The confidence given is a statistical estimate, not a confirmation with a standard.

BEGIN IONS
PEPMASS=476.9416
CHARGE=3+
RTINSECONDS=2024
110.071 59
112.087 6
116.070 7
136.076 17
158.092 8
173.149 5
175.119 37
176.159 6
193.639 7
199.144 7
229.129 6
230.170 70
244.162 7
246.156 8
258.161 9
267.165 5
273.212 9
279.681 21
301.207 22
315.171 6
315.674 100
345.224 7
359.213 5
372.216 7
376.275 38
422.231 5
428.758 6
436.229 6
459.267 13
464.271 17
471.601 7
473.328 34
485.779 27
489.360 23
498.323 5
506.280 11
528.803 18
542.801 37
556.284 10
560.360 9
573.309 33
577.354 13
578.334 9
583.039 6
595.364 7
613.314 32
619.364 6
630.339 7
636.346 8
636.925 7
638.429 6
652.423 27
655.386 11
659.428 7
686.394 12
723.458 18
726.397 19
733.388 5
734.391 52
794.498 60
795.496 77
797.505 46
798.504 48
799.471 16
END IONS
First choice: [TMT6plex]-REDLLNNVAR
Confidence: 0.99
Chemical formula: C57[13C]4H106N19[15N]O19 | Calculated monoisotopic mass: 1427.8048 Da | Mass error: -1.3 ppm | Backbone bonds with an ion: 9 of 9 | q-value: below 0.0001 | Source protein: 4-aminobutyrate aminotransferase, mitochondrial (Abat, P61922) | Protein positions: 401-410 | Species: Mus musculus | Order taken from the database: none
Annotation: b3^2 315.674; cleaved tag 230.170; b7^2 542.801; y1 175.119; y5 573.309; b3-NH3 613.314; b6^2 485.779; b4-NH3 726.397; y7 799.471; y4 459.267; y6 686.394; y5-NH3 556.284; b2^2 258.161; y2 246.156; y1-NH3 158.092; b1^2 193.639; b4^2 372.216; y3 345.224; b3 630.339; b5^2 428.758; y2-NH3 229.129; imm. R-NH3 112.087; y7^3 267.165

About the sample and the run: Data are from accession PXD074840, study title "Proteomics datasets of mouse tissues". Sample source (organism): Mus musculus. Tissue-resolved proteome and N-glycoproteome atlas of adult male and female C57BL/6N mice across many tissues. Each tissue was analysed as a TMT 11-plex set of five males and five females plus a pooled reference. Experimental condition: strain: C57BL/6N; sex: male and female mixed in TMT set. The protease used was trypsin. Fragmentation was carried out by HCD, with Orbitrap Exploris 240 as the instrument.